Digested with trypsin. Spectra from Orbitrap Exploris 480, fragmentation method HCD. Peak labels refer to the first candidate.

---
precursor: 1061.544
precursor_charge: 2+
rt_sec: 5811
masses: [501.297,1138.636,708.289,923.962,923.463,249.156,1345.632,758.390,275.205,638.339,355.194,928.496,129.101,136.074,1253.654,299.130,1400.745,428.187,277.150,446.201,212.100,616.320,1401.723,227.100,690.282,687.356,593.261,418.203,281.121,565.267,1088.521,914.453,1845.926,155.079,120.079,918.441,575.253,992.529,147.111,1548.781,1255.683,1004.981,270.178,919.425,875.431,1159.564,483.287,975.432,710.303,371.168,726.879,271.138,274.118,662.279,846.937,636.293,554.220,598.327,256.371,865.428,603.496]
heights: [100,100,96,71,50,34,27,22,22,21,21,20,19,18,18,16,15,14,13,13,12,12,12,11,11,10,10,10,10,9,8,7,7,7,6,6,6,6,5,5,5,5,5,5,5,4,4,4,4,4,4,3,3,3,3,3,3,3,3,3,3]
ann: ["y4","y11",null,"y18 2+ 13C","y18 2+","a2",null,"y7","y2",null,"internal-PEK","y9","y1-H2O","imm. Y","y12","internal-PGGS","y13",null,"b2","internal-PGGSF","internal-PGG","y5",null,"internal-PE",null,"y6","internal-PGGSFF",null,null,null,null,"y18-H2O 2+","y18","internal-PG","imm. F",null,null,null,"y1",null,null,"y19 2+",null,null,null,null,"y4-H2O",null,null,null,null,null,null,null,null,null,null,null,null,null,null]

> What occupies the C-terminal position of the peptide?
Lysine, K.

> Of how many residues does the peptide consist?
20 residues long.

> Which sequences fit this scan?
LYPGGSFFDPLGLAADPEKK
Posterior probability: 99%

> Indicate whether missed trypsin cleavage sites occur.
1: after K19.

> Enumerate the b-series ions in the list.
b2.

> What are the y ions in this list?
y1, y2, y4, y5, y6, y7, y9, y11, y12, y13, y18 and y19.